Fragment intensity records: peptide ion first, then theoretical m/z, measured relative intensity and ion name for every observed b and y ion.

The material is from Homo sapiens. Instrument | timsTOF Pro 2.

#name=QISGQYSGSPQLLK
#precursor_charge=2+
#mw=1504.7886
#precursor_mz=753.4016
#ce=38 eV
m/e, rel_int, annotation
260.197, 100, y2
386.203, 65, b4
501.340, 92, y4
514.262, 56, b5
598.392, 58, y5
685.424, 66, y6
742.446, 99, y7
829.478, 94, y8
992.541, 32, y9
1120.600, 58, y10
1177.621, 12, y11
1264.653, 27, y12
//

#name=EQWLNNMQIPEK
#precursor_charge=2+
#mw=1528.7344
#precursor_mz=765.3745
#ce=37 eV
m/e, rel_int, annotation
258.108, 8, b2
373.208, 100, y3
444.188, 25, b3
486.292, 23, y4
557.272, 49, b4
614.351, 28, y5
745.391, 35, y6
859.434, 27, y7
916.398, 32, b7
973.477, 50, y8
1086.561, 53, y9
1157.541, 29, b9
1272.641, 39, y10
//

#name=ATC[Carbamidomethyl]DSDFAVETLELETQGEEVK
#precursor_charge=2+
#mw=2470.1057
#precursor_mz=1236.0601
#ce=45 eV
m/e, rel_int, annotation
561.288, 86, y5
650.209, 86, b6
689.346, 39, y6
790.394, 88, y7
797.277, 96, b7
868.314, 100, b8
1310.557, 32, b12
1504.738, 54, y13
//

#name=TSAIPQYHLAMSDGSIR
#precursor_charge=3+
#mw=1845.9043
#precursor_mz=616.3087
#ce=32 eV
m/e, rel_int, annotation
373.208, 66, b4
432.257, 83, y4
543.772, 59, y10++
547.283, 77, y5
625.303, 39, y11++
634.315, 61, y6
689.333, 37, y12++
737.859, 85, y13++
765.356, 12, y7
794.401, 54, y14++
829.920, 94, y15++
836.393, 65, y8
949.477, 69, y9
1086.536, 100, y10
1249.599, 37, y11
1474.711, 45, y13
//

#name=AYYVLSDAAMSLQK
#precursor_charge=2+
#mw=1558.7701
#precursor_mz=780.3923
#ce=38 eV
m/e, rel_int, annotation
235.108, 93, b2
388.255, 47, y3
398.171, 52, b3
475.287, 26, y4
497.239, 73, b4
606.328, 30, y5
610.324, 51, b5
677.365, 56, y6
697.356, 77, b6
748.402, 35, y7
863.429, 100, y8
883.420, 55, b8
950.461, 38, y9
1063.545, 58, y10
1162.614, 22, y11
//

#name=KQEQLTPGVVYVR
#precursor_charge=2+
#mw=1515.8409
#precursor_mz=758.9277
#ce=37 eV
m/e, rel_int, annotation
257.161, 100, b2
437.251, 35, y3
536.319, 19, y4
627.346, 22, b5
635.388, 50, y5
728.394, 5, b6
789.462, 37, y7
890.509, 38, y8
981.536, 5, b9
1003.594, 31, y9
1080.605, 32, b10
1131.652, 11, y10
1260.695, 33, y11
1388.753, 61, y12
//

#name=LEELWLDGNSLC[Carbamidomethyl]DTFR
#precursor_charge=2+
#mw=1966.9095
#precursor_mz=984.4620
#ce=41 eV
m/e, rel_int, annotation
243.134, 100, b2
372.177, 43, b3
485.261, 73, b4
538.262, 52, y4
671.340, 45, b5
698.293, 37, y5
784.424, 100, b6
811.377, 27, y6
898.409, 34, y7
899.451, 50, b7
1069.473, 32, y9
1070.515, 33, b9
1184.500, 25, y10
1297.584, 8, y11
1430.662, 18, b12
1483.663, 30, y12
//

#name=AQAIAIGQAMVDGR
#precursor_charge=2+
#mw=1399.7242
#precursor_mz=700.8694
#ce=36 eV
m/e, rel_int, annotation
200.103, 100, b2
271.140, 66, b3
384.224, 57, b4
648.313, 63, y6
776.372, 60, y7
833.393, 26, y8
946.477, 61, y9
1017.515, 9, y10
1130.599, 59, y11
//

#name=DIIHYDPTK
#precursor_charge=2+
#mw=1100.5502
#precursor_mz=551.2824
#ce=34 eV
m/e, rel_int, annotation
229.118, 61, b2
248.160, 96, y2
345.213, 52, y3
460.240, 16, y4
479.261, 100, b4
623.304, 93, y5
642.325, 21, b5
757.352, 73, b6
760.362, 43, y6
873.446, 49, y7
//

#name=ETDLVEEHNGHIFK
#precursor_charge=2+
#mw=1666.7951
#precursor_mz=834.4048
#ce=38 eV
m/e, rel_int, annotation
346.124, 84, b3
715.389, 93, y6
816.362, 76, b7
981.490, 86, y8
1110.533, 82, y9
1124.485, 70, b10
1209.601, 100, y10
1322.685, 34, y11
//